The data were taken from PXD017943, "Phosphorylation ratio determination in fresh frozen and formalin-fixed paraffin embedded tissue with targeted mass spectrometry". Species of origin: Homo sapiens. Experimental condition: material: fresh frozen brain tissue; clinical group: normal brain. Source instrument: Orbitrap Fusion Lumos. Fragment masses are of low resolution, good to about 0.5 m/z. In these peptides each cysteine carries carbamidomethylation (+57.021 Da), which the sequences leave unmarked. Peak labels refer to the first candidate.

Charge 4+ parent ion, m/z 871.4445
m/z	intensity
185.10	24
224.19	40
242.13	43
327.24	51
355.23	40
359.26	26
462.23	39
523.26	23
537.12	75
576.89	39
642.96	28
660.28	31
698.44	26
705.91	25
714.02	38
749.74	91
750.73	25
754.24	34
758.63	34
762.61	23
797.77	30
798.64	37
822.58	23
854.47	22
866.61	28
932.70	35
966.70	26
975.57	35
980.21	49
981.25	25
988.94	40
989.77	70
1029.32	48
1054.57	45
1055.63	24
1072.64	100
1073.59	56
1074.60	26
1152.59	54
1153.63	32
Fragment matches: none made
Top hit: none found
Neutral mass: 3481.749 Da